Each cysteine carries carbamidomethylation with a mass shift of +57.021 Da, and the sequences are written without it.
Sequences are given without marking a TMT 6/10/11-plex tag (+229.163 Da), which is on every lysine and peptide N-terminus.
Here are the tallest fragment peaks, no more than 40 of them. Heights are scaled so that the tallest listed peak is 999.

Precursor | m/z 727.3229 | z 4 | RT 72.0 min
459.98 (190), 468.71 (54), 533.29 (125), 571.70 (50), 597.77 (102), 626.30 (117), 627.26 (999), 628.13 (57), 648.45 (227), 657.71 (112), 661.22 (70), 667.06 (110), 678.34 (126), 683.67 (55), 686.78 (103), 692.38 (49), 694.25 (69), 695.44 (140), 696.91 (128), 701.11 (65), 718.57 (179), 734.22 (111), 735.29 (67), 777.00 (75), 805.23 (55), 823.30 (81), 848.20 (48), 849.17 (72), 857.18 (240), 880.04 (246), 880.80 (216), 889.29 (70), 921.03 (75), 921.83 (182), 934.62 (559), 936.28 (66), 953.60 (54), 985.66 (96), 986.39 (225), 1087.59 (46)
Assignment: EYEATLEECCAKDDPHACYS
Conf.: confident
Modifications: only the fixed ones
Formula: C116[13C]8H186N28[15N]2O44S3
Monoisotopic mass: 2905.2610 Da
Precursor error: +0.5 ppm
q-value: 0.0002
Neutral mass: 2905.262 Da
Order taken from the database: E1-T5, K12-D13, P15-C18
Peaks accounted for: 734.22 -> y6, 849.17 -> y7 +D, 661.22 -> y9^2 +KD, 696.91 -> y10^2 +A, 777.00 -> y11^2 +C, 857.18 -> y12^2 +C, 571.70 -> y12^3, 921.83 -> y13^2 +E, 986.39 -> y14^2 +E, 657.71 -> y14^3, 695.44 -> y15^3 +L, 823.30 -> b5, 936.28 -> b6 +L, 880.04 -> b18^3, 934.62 -> b19^3 +Y, 805.23 -> b5-H2O, 694.25 -> a4, 735.29 -> y6 isotope

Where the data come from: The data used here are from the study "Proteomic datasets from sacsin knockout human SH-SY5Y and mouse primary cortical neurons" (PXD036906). Sample species: Mus musculus. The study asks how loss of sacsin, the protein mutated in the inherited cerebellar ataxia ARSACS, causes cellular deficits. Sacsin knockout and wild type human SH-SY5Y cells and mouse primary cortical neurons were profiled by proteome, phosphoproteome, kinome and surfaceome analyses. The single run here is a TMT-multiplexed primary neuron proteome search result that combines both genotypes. enzyme=trypsin. Ions fragmented via CID. Fragments were measured at unit resolution, so match them within 0.5 m/z.